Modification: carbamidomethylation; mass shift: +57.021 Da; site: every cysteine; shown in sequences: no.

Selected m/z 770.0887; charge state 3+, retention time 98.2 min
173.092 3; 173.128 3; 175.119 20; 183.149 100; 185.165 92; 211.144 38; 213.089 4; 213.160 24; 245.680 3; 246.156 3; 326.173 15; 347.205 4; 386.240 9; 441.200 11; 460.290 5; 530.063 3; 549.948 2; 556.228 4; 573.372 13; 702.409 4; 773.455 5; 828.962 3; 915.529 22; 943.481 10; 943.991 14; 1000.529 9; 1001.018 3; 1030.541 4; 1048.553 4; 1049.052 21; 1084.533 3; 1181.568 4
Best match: VIPLDDDGALRLDAAAELITAR (99%)
Modified residues: none
Molecular formula: C100H170N28O34
Calculated monoisotopic mass: 2307.2434 Da
Error: +0.4 ppm
Backbone bonds with an ion: 11 of 21
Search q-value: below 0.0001
Order not fixed by the main ion series: V1-I2, P3-L4, D5-L12
Ions assigned: 175.119 is y1, 246.156 is y2, 347.205 is y3, 460.290 is y4, 573.372 is y5, 702.409 is y6, 773.455 is y7, 915.529 is y9, 1030.541 is y10, 943.481 is y18++, 1048.553 is y20++, 213.160 is b2, 185.165 is a2, 173.092 is int. TA, 183.149 is int. IP-CO, 211.144 is int. IP, 326.173 is int. PLD, 441.200 is int. PLDD, 556.228 is int. PLDDD, 943.991 is y18++ iso1

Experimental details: Sample species: Microbacterium sp. Sample conditions: strain: HG3. Proteins were subjected to digestion with trypsin. Acquired on Q Exactive HF.